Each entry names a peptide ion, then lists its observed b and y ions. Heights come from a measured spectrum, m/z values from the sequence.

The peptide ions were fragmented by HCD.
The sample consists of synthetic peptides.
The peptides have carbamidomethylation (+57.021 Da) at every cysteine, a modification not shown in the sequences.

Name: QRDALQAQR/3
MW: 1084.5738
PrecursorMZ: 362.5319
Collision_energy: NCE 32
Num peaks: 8
175.119 100 y1
285.167 10 b2
303.178 17 y2
374.215 47 y3
400.194 30 b3
471.231 63 b4
502.273 25 y4
584.315 23 b5

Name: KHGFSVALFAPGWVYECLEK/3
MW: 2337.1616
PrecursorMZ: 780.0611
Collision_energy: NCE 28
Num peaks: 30
147.113 5 y1
266.161 2 b2
276.155 2 y2
364.198 4 b7(2+)
389.239 2 y3
420.740 10 b8(2+)
494.274 22 b9(2+)
529.793 23 b10(2+)
549.270 9 y4
563.766 2 y8(2+)
578.319 4 b11(2+)
606.830 3 b12(2+)
640.803 100 y10(2+)
656.352 3 b6
676.321 15 y11(2+)
678.313 11 y5
699.870 8 b13(2+)
727.389 11 b7
749.404 5 b14(2+)
840.473 21 b8
841.376 42 y6
940.444 31 y7
987.541 18 b9
1058.578 58 b10
1126.524 13 y8
1183.545 18 y9
1212.652 11 b12
1280.598 59 y10
1351.635 5 y11
1498.703 2 y12

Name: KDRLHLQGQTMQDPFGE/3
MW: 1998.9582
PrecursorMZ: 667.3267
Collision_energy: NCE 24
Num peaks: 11
148.060 12 y1
205.082 32 y2
352.150 4 y3
449.203 24 y4
564.230 4 y5
654.846 8 b11(2+)
718.875 16 b12(2+)
776.388 100 b13(2+)
824.915 16 b14(2+)
898.449 52 b15(2+)
926.960 20 b16(2+)

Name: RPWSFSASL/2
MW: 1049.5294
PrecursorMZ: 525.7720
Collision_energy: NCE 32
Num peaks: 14
132.102 55 y1
219.134 89 y2
254.161 11 b2
290.171 3 y3
377.203 1 y4
381.190 5 b6(2+)
416.709 6 b7(2+)
440.240 8 b3
460.225 5 b8(2+)
527.273 12 b4
674.341 30 b5
761.373 47 b6
832.410 100 b7
919.442 54 b8

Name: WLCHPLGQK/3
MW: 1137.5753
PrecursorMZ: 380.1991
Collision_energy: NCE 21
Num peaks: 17
147.113 8 y1
271.668 72 y5(2+)
299.134 2 b4(2+)
300.171 5 b2
332.193 10 y3
340.198 11 y6(2+)
420.213 70 y7(2+)
432.713 2 b7(2+)
445.277 11 y4
460.201 3 b3
476.755 100 y8(2+)
496.742 3 b8(2+)
542.330 47 y5
597.260 3 b4
679.389 18 y6
807.397 2 b6
839.419 2 y7

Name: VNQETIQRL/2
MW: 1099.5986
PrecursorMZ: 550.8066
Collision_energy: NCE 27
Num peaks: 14
132.102 33 y1
214.119 47 b2
288.203 33 y2
342.177 23 b3
416.262 47 y3
444.251 23 y7(2+)
485.259 51 b8(2+)
501.272 30 y8(2+)
529.346 37 y4
630.393 100 y5
759.436 83 y6
887.495 96 y7
969.511 47 b8
1001.537 31 y8

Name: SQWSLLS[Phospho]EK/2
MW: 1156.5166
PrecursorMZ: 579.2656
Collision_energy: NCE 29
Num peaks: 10
147.113 11 y1
216.098 100 b2
276.155 4 y2
402.177 9 b3
443.154 12 y3
489.209 3 b4
556.238 4 y4
669.322 5 y5
756.354 31 y6
942.433 63 y7

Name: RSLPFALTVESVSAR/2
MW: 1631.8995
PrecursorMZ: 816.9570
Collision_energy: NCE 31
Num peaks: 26
175.119 100 y1
244.140 13 b2
246.156 12 y2
333.188 9 y3
357.224 28 b3
374.203 23 y7(2+)
519.289 66 y5
557.816 9 b10(2+)
601.346 16 b5
638.848 19 y12(2+)
648.331 13 y6
672.383 8 b6
694.383 8 b13(2+)
747.400 12 y7
848.447 21 y8
886.515 19 b8
961.531 31 y9
985.583 17 b9
1032.568 19 y10
1114.625 53 b10
1201.658 15 b11
1276.690 70 y12
1300.726 18 b12
1389.774 18 y13
1458.795 30 b14
1476.806 33 y14

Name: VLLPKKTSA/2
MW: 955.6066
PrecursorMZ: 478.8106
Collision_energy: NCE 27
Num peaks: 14
177.087 3 y2
213.160 68 b2
316.192 10 y6(2+)
326.244 12 b3
372.734 46 y7(2+)
406.230 5 y4
429.276 15 y8(2+)
434.287 1 b8(2+)
534.325 4 y5
631.377 100 y6
679.487 1 b6
744.461 38 y7
780.534 2 b7
857.545 4 y8

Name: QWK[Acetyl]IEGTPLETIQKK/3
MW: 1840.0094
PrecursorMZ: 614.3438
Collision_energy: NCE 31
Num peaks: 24
147.113 8 y1
243.129 6 b3(2+)
275.208 7 y2
309.203 2 y5(2+)
315.145 5 b2
392.703 2 b6(2+)
403.266 8 y3
478.792 100 y8(2+)
485.251 9 b3
516.350 7 y4
529.316 2 y9(2+)
557.827 7 y10(2+)
598.335 6 b4
617.398 22 y5
622.348 17 y11(2+)
678.890 16 y12(2+)
727.377 2 b5
746.441 43 y6
763.943 15 y13(2+)
859.525 23 y7
885.446 6 b7
956.578 61 y8
1114.647 8 y10
1243.689 5 y11

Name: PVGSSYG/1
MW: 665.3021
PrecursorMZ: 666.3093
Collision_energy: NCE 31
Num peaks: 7
197.128 72 b2
239.103 52 y2
254.150 100 b3
326.135 30 y3
341.182 69 b4
428.214 33 b5
470.188 21 y5

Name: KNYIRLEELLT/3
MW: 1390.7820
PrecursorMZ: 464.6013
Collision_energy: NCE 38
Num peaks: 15
120.066 100 y1
136.074 12 immonium Y
233.150 5 y2
338.200 3 b5(2+)
394.742 2 b6(2+)
406.208 2 b3
459.264 13 b7(2+)
519.293 2 b4
523.785 32 b8(2+)
580.327 7 b9(2+)
675.394 11 b5
788.478 3 b6
917.520 21 b7
1046.563 49 b8
1159.647 9 b9